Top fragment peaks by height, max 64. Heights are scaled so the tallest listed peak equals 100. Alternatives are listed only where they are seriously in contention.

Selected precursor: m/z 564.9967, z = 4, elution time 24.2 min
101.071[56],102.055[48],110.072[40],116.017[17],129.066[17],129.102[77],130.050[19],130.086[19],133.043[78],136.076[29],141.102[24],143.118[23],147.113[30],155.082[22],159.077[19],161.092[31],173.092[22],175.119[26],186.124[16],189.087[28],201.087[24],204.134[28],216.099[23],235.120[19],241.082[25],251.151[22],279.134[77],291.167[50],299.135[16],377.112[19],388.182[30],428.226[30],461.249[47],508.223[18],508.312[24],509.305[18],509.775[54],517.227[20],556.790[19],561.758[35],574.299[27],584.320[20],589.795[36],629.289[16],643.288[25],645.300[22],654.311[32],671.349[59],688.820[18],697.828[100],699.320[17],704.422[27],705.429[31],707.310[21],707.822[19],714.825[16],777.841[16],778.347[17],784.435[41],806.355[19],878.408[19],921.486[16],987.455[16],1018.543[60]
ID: TSQAEEGC[Carbamidomethyl]SEC[Carbamidomethyl]PHLSGVHSGK
ID confidence: very strong, 99%
PTMs: carbamidomethylation on C8 and carbamidomethylation on C11 | Precursor error: +1.8 ppm | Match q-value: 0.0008 | Protein match: Cystathionine beta-synthase (LOC100146156, A0A9R8NCK6) | Organism: Equus caballus | Neutral mass: 2255.958 Da | Order not fixed by the main ion series: T1-S2, Q3-A4, G16-V17
Fragment matches:
y1 147.11
y2 204.13
y3 291.17
y4 428.23
y6 584.32
y7 671.35
y8 784.44
y9 921.49
y9 2+ 461.25
y10 1018.54
y10 2+ 509.78
y11 2+ 589.80
y12 2+ 654.31
y13 2+ 697.83
y14 2+ 777.84
y15 2+ 806.36
b2 189.09
b4 388.18
b5 517.23
y1-H2O 129.10
y1-NH3 130.09
y2-H2O 186.12
y12-H2O 2+ 645.30
y13-H2O 2+ 688.82
b3-H2O 299.14
a2 161.09
int(AE-CO) 173.09
int(AE) 201.09
int(SQ) 216.10
int(PH) 235.12
int(HL) 251.15
int(C[Carbamidomethyl]SE) 377.11
immonium Q 101.07
immonium E 102.06
immonium H 110.07
immonium C(cam) 133.04
y14 2+ 13C 778.35

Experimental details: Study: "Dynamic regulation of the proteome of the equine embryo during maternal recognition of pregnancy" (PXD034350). The sample material stems from Equus caballus. Experimental condition: material: embryo (conceptus). Digestion: trypsin. Tandem mass spectra were obtained on Q Exactive HF by means of HCD fragmentation.